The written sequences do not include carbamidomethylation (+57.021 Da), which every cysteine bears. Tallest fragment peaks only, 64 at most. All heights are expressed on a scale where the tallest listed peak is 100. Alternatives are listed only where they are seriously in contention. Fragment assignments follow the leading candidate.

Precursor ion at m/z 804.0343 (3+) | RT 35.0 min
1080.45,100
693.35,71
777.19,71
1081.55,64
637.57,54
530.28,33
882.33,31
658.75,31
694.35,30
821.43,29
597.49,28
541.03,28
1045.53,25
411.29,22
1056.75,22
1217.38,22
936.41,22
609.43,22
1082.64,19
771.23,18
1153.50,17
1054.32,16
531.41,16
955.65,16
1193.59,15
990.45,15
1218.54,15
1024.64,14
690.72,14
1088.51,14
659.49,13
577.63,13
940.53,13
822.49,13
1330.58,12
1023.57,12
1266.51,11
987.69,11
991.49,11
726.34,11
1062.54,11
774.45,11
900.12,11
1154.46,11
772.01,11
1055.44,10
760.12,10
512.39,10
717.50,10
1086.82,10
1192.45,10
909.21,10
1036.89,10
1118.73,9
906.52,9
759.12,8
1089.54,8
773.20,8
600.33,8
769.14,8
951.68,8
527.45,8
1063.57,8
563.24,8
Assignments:
530.28,y4
693.35,y5 +Y
821.43,y6 +K
411.29,y6²⁺
936.41,y7 +D
1023.57,y8 +S
1080.45,y9 +G
1193.59,y10 +I
597.49,y10²⁺
771.23,y13²⁺ +ANY
987.69,y16²⁺ +M[Oxidation]RE
658.75,y16³⁺
1088.51,y18²⁺ +SD
1054.32,b9
1217.38,b10 +Y
609.43,b10²⁺
1330.58,b11 +I
1118.73,b19²⁺
600.33,b10-H2O²⁺
822.49,y6 iso1
1055.44,b9 iso1
1081.55,y9 iso1
1218.54,b10 iso1
Top hit: AYSDM[Oxidation]REANYIGSDKYFHAR (99%)
PTMs: oxidation on M5
Molecular formula: C105H152N30O34S
Calculated mass: 2409.0808 Da
Intensity explained: 48%
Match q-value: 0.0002
Observed mass: 2409.081 Da

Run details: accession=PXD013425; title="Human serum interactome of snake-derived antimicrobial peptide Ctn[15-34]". This sample is of Homo sapiens origin. Proteolytic enzyme: trypsin. Fragment spectra were generated by CID and measured on LTQ Orbitrap Velos. Fragments were measured at unit resolution, so match them within 0.5 m/z.